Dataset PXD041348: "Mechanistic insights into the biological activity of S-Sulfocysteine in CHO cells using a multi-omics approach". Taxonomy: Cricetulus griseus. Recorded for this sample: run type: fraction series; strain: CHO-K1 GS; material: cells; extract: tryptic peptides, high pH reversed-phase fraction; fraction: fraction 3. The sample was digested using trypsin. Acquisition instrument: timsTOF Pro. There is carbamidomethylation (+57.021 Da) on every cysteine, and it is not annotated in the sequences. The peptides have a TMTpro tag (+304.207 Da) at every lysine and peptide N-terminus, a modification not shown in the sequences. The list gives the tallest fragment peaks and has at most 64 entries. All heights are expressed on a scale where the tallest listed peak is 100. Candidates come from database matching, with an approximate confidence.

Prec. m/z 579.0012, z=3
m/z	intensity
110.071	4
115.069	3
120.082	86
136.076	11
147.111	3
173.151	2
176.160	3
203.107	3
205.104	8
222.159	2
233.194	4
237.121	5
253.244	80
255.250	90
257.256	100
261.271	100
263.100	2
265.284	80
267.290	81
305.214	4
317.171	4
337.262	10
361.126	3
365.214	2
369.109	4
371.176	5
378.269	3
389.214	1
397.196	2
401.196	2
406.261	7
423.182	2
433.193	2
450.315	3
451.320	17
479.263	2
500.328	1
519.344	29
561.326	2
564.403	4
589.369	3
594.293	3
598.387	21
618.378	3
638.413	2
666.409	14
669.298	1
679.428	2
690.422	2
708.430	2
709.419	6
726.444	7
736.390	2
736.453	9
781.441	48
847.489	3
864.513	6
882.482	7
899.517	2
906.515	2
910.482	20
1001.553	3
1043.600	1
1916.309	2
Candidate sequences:
#1 TLFDEVQFK, 0.99
Modified residues: only the fixed ones; Formula: C69[13C]14H129N13[15N]4O22; Calculated mass: 1733.9849 Da; Precursor error: -1.8 ppm; Share of listed intensity explained: 29%; Bonds covered: 8 of 8; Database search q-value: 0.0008; Neutral mass: 1733.982 Da; Residues whose order the peaks leave open: none
Explained peaks:
120.08  immonium F
781.44  b4
519.34  b2
598.39  y2
910.48  b5
451.32  y1
666.41  b3
882.48  a5
406.26  b1
726.44  y3
709.42  y3-NH3
305.21  cleaved tag
378.27  a1
638.41  a3
708.43  y3-H2O